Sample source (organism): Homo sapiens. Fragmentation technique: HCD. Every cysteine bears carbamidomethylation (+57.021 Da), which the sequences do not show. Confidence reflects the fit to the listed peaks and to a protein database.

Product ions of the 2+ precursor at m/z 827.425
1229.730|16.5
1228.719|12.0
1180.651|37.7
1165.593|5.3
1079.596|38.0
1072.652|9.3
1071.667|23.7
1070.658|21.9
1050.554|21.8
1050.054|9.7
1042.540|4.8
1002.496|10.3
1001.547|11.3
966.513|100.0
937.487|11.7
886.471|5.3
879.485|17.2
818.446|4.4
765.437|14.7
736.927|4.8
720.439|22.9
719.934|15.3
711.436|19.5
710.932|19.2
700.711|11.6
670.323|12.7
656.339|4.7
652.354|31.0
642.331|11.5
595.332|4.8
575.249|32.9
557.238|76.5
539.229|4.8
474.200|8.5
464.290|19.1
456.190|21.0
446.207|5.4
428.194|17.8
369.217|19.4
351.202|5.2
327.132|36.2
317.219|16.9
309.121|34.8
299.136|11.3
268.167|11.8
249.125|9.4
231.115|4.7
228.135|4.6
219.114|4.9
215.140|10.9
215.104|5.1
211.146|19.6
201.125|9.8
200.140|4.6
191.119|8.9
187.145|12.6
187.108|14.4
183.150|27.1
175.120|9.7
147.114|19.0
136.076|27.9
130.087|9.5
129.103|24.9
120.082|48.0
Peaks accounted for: 147.11 y1 | 317.22 y3 | 464.29 y4 | 595.33 y5 | 652.35 y6 | 765.44 y7 | 879.49 y8 | 966.51 y9 | 1079.60 y10 | 1180.65 y11 | 327.13 b4 | 474.20 b5 | 575.25 b6 | 1002.50 b10 | 129.10 y1-H2O | 130.09 y1-NH3 | 309.12 b4-H2O | 456.19 b5-H2O | 557.24 b6-H2O | 670.32 b7-H2O | 299.14 a4 | 446.21 a5 | 187.15 internal TI-CO | 200.14 internal NL-CO | 201.13 internal IS | 215.14 internal TI | 228.14 internal NL | 231.12 internal TF-H2O | 249.13 internal TF | 120.08 imm. F
Call: [Gln->pyro-Glu]-QGGTFTISNLGMFGIK (prob. 99%)
Modified residues: cyclisation to pyroglutamate on the N-terminus
Bond coverage: 11 of 15
Protein's organism: Homo sapiens
Observed mass: 1652.835 Da